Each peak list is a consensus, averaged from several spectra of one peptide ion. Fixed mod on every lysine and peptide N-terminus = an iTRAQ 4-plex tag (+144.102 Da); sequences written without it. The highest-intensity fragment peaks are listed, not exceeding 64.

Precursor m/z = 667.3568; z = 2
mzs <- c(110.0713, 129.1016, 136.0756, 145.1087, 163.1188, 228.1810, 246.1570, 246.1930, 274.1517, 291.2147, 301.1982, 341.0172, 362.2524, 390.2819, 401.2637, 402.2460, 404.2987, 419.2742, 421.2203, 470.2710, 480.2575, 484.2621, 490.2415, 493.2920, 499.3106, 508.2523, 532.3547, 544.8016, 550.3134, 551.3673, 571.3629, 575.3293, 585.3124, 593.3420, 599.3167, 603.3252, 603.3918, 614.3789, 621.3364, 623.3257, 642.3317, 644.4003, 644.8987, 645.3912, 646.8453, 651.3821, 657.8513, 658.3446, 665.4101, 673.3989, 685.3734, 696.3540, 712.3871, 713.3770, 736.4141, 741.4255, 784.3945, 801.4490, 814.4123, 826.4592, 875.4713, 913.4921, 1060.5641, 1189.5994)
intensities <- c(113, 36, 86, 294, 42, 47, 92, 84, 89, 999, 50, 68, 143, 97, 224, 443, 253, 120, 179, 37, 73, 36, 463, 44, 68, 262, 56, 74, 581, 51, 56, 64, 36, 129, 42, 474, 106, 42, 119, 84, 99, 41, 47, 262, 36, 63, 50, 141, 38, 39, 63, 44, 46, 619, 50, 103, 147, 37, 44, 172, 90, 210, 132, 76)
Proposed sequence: EFSIYMQK, probability 0.99
Mods: only the fixed ones; Share of listed intensity explained: 68%; Cleavages seen: 7 of 7; Order not shown by the fragments: none
Fragment matches: y1 at 291.2147 | y2 at 419.2742 | y3 at 550.3134 | y4 at 713.3770 | y5 at 826.4592 | y6 at 913.4921 | y7 at 1060.5641 | b1 at 274.1517 | b2 at 421.2203 | b3 at 508.2523 | b4 at 621.3364 | b5 at 784.3945 | y2-H2O at 401.2637 | y2-NH3 at 402.2460 | y4-NH3 at 696.3540 | b3-H2O at 490.2415 | b4-H2O at 603.3252 | a1 at 246.1570 | a3 at 480.2575 | a4 at 593.3420 | p-H2O++ at 658.3446 | immonium Y at 136.0756 | tag ion at 145.1087

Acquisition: The sample material stems from Plasmodium falciparum. MS2 fragmentation method: HCD.